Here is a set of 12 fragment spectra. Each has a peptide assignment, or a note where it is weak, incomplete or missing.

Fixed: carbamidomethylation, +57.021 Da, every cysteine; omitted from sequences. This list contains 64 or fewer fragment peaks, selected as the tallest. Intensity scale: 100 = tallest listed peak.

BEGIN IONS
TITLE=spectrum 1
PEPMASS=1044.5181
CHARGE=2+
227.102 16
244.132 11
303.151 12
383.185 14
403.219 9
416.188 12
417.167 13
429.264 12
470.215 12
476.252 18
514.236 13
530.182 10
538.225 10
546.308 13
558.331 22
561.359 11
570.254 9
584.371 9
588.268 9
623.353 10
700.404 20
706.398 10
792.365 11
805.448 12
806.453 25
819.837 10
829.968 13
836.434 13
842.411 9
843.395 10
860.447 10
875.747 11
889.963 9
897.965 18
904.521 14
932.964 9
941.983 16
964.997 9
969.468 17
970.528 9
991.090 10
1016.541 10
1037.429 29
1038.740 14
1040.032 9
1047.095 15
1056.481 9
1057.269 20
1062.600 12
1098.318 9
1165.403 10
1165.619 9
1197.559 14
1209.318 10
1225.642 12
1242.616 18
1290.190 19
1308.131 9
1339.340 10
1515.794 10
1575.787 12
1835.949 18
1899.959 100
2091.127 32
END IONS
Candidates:
- GMPEVFDFNFVTM(+15.99)KPILS - fairly high, 90%
Peak assignments:
429.264  y4
476.252  internal VTM(+15.99)K
514.236  b5
588.268  internal PEVFD
805.448  y7
904.521  y8
941.983  y16-NH3²⁺
1037.429  b9
1165.619  y10
1835.949  y16-CH4SO
1899.959  y16

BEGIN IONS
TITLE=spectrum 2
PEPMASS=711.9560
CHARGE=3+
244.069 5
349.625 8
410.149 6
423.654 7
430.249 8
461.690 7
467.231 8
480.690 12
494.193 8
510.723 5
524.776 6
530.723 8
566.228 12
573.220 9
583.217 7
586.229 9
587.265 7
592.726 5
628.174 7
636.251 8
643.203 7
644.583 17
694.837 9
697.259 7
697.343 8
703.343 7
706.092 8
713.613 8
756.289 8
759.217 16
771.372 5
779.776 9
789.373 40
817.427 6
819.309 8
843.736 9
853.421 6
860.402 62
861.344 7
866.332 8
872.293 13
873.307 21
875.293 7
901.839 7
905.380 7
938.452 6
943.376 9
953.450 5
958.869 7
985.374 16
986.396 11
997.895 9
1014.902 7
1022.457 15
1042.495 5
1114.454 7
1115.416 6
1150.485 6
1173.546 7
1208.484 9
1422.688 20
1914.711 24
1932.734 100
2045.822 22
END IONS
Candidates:
- DNCHTMNLQM(+15.99)TDFFSEK - low, 60%
Peak assignments:
510.723  y8²⁺
566.228  y9-NH3²⁺
873.307  b7
985.374  b16-H2O²⁺
986.396  b8
1114.454  b9

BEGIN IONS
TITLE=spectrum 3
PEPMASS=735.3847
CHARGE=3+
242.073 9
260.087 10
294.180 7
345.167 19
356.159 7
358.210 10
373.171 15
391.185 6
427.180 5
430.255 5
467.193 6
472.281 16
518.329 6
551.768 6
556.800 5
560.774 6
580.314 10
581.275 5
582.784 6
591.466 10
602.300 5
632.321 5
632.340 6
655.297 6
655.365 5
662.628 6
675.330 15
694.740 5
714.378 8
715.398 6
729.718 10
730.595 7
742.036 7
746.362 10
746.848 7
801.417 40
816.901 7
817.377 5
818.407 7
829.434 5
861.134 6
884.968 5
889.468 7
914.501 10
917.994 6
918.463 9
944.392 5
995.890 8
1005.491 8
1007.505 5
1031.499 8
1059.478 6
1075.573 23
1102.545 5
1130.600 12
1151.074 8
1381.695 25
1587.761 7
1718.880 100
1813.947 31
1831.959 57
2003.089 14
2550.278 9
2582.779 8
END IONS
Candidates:
- DSGLLPQIHEAEISNQPLSR - fairly high, 90%
Peak assignments:
242.073  b3-H2O
260.087  b3
358.210  y3-NH3
373.171  b4
472.281  y4
801.417  y7
914.501  y8
1587.761  b15-NH3
1718.880  y15
1813.947  y16-H2O
1831.959  y16

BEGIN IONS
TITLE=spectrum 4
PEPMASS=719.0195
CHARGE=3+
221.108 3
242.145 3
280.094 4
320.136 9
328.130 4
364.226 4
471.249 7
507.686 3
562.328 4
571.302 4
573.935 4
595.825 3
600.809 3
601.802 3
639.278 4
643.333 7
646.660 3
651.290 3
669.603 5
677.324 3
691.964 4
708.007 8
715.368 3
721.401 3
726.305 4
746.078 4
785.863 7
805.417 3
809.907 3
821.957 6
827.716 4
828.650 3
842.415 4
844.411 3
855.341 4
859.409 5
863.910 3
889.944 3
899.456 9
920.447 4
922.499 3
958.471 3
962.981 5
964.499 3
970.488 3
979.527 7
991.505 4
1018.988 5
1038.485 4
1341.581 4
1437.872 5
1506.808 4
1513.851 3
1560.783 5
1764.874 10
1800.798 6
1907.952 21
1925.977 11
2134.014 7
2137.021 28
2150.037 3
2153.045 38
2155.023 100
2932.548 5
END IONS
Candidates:
- (-17.03)-QHAAFGMFQSHNINVTLEK - low, 60%
Peak assignments:
320.136  b3
715.368  y12²⁺
726.305  b7
1560.783  y13
1764.874  y15

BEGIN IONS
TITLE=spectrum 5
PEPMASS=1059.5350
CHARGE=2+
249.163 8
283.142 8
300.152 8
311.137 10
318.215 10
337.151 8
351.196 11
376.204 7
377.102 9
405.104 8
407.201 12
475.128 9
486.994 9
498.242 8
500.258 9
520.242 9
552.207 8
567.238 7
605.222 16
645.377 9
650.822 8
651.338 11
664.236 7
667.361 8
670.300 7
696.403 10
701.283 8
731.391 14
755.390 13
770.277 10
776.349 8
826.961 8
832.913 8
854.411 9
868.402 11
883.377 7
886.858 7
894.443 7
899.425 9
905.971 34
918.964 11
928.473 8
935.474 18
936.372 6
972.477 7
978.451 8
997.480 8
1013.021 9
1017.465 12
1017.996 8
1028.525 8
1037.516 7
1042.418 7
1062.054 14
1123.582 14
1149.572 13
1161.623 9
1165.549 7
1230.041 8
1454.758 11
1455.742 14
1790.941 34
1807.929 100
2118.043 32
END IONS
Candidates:
- FYPGQAPSLAENFAEHVLK - low, 60%
Peak assignments:
283.142  a2
311.137  b2
696.403  y6
1454.758  y13
1790.941  y17-NH3
1807.929  y17

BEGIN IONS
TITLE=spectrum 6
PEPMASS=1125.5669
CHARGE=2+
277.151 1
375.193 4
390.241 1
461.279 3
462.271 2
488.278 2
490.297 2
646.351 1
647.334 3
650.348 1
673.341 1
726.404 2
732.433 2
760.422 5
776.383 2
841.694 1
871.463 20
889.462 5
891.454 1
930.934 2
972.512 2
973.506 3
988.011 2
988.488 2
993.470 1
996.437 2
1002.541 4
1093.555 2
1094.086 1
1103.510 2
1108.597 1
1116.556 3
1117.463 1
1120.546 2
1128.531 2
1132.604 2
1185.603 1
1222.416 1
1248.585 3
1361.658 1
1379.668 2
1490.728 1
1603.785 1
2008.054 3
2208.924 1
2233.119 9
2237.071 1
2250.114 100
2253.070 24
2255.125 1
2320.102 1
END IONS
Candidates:
- LYLAGELELEM(+15.99)TPQGTLAER - high, 99%
Peak assignments:
277.151  b2
375.193  y3
390.241  b3
461.279  b4
488.278  y4
646.351  y6
647.334  b6
760.422  b7
871.463  y8
889.462  b8
930.934  y17²⁺
972.512  y9
1002.541  b9
1116.556  parent-H2O²⁺
1248.585  y11
1361.658  y12
1379.668  b12
1490.728  y13
1603.785  y14
2250.114  parent

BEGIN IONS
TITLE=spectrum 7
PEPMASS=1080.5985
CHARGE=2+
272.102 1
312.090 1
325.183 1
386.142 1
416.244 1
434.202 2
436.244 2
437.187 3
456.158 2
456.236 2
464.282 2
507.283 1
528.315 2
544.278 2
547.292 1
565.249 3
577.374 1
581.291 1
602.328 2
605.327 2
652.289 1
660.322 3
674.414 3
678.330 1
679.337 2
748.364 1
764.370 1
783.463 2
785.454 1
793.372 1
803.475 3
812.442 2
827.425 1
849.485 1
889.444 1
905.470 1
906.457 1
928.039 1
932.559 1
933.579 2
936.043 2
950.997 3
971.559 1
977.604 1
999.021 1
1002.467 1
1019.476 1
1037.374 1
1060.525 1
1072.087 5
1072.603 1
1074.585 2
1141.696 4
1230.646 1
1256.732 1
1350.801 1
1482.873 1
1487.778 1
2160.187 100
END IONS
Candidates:
- MSAFQINLNPLKEPLGFIK - high, 99%
Peak assignments:
272.102  b3-H2O
434.202  internal SAFQ
437.187  b4
464.282  y4
565.249  b5
577.374  y5
660.322  b6-H2O
674.414  y6
678.330  b6
785.454  y7-H2O
803.475  y7
905.470  b8
936.043  y16²⁺
950.997  b17²⁺
971.559  y17²⁺
999.021  b18-NH3²⁺
1002.467  b9-NH3
1072.087  parent-NH3²⁺
1141.696  y10
1350.801  y12-H2O
1482.873  y13
2160.187  parent

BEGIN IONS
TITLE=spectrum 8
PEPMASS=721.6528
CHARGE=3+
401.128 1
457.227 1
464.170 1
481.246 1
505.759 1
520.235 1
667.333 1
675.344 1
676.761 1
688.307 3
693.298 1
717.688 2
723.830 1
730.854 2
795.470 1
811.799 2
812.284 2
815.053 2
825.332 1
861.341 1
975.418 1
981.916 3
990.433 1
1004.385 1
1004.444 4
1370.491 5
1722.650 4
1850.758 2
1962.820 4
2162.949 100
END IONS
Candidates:
- TVIKVHDGPCEHSSDESEH - fairly high, 90%
Peak assignments:
464.170  y8²⁺
730.854  b13²⁺
811.799  y14²⁺
861.341  y15²⁺
981.916  y17²⁺
1004.444  b18²⁺
1370.491  y12
1962.820  y17
2162.949  parent

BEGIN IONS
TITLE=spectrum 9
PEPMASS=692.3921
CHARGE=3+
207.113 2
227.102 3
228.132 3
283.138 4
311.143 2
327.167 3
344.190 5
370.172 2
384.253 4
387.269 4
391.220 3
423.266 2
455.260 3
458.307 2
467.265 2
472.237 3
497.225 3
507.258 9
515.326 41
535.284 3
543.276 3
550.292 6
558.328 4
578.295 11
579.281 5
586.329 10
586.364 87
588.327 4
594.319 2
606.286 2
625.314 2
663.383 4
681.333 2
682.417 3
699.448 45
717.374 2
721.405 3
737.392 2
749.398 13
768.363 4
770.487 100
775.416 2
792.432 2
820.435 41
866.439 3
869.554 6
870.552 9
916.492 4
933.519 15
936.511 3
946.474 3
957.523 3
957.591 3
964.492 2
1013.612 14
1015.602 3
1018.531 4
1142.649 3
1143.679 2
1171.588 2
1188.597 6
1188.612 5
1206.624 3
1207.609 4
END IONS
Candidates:
- NKPVFYALEGSVAIAGAVIR - high, 99%
Peak assignments:
228.132  internal GAV
387.269  y3
458.307  y4
467.265  b8²⁺
507.258  internal PVFY
515.326  y5
578.295  internal PVFYA
586.329  b5
586.364  y6
682.417  y7-NH3
699.448  y7
721.405  a6
749.398  b6
770.487  y8
820.435  b7
869.554  y9
916.492  b8-NH3
933.519  b8
1013.612  y11
1142.649  y12
1188.612  b11-H2O
1206.624  b11

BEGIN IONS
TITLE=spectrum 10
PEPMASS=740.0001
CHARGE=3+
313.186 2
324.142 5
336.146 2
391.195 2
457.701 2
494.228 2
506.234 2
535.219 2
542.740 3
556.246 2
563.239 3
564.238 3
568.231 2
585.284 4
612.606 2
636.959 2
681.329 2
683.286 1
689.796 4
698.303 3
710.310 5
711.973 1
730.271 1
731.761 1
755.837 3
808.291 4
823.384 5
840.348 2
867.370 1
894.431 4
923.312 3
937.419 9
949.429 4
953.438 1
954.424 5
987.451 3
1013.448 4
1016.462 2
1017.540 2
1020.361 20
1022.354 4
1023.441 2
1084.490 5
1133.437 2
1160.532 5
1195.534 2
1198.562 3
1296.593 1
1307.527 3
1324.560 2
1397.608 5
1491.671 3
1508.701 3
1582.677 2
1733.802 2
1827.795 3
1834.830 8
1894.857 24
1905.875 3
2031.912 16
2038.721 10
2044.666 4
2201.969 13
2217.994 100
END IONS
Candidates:
- WHYNEQSLHEALFGDESR - high, 99%
Peak assignments:
324.142  b2
391.195  y3
563.239  y5
689.796  b11-NH3²⁺
698.303  b11²⁺
710.310  y6
823.384  y7
840.348  b6-H2O
894.431  y8
1013.448  b17-H2O²⁺
1016.462  y17²⁺
1160.532  y10
1195.534  b9
1307.527  b10-NH3
1324.560  b10
1491.671  b12-NH3
1508.701  b12
1827.795  b15
1894.857  y16
2031.912  y17
2217.994  parent

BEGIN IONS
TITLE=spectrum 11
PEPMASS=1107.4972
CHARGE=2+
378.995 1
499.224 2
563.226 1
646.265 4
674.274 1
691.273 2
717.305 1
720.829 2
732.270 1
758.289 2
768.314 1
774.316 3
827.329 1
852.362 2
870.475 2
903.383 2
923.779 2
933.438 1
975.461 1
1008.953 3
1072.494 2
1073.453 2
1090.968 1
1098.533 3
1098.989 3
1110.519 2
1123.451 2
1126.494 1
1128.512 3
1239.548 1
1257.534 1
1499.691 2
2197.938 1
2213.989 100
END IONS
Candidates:
- AQANCQTALQGPAWAHCSSR - fairly high, 90%
Peak assignments:
646.265  y5
717.305  y6
774.316  b7
903.383  y7
1098.989  parent-NH3²⁺
1126.494  b11-NH3
2213.989  parent

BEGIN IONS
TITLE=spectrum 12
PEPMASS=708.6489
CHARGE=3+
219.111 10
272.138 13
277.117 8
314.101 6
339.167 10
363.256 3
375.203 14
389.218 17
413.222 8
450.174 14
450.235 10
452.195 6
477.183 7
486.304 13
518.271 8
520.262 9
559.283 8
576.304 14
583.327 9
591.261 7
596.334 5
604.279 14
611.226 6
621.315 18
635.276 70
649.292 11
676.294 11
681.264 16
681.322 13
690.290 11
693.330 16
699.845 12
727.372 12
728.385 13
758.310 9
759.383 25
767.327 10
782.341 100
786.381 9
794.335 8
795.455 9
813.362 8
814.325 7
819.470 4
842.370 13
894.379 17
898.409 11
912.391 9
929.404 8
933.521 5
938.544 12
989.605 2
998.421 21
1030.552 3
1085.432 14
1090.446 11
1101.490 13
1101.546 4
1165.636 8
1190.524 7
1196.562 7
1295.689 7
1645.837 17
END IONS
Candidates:
- FAGLEMYGGLSSEFWCNR - fairly high, 90%
Peak assignments:
219.111  b2
272.138  y2-NH3
389.218  b4
518.271  b5
591.261  y9-NH3²⁺
635.276  y4
649.292  b6
782.341  y5
998.421  y7
1085.432  y8

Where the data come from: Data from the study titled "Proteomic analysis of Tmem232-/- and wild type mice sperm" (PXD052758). Sample from Mus musculus. Protein cleavage by trypsin. The spectra were recorded on timsTOF Pro. The software merged each recognised isotope cluster into one peak at charge 1.